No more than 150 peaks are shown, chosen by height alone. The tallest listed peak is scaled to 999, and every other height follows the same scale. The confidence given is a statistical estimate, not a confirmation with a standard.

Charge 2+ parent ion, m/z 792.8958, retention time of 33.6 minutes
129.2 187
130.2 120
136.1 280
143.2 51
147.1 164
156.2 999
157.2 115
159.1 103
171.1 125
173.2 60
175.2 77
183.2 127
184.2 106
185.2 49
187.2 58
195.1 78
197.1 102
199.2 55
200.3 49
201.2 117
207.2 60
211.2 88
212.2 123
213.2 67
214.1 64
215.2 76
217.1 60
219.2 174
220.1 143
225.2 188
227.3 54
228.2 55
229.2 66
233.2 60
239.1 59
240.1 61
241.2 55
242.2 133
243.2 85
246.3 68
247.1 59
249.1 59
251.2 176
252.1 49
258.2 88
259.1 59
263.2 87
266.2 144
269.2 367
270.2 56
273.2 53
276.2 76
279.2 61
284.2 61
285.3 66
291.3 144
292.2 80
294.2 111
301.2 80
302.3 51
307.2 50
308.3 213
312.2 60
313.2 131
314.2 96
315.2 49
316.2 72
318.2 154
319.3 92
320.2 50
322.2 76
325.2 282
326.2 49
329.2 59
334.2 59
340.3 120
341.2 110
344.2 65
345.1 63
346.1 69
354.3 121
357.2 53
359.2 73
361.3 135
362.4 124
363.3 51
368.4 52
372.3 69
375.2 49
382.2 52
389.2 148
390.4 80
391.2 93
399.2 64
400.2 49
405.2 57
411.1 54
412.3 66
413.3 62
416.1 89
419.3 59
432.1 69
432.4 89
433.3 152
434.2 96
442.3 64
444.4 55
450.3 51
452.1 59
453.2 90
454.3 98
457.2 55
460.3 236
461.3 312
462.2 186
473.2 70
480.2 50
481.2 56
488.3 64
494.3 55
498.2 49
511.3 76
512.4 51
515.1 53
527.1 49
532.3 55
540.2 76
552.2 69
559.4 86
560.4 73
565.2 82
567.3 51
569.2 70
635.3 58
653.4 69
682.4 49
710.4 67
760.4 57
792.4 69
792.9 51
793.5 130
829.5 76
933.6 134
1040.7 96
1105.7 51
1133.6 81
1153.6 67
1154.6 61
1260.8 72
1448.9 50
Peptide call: NPIFDHTTNLYLH
Match probability: 99%
Mods: none | Chemical formula: C73H105N19O21 | Monoisotopic mass: 1583.7732 Da | Protein's organism: Apis mellifera
Peaks accounted for:
156.2,y1
269.2,y2
432.4,y3
760.4,y6
212.2,b2
325.2,b3
1040.7,b9
1153.6,b10
251.2,y2-H2O
195.1,b2-NH3
307.2,b3-H2O
308.3,b3-NH3
454.3,b4-H2O
569.2,b5-H2O
559.4,a5
136.1,Y immonium
1154.6,b10 iso1

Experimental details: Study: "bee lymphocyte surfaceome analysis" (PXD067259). The sample was obtained from Apis mellifera. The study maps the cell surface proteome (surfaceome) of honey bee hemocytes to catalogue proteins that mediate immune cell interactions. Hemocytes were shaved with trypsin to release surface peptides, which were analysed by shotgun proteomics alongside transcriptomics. Recorded for this sample: material: hemocytes; extract: cell-surface tryptic shaving peptides. Digested with trypsin. Spectra were acquired by HCD fragmentation; the instrument was Orbitrap Exploris 240. MS2 resolution: low (0.5 m/z tolerance).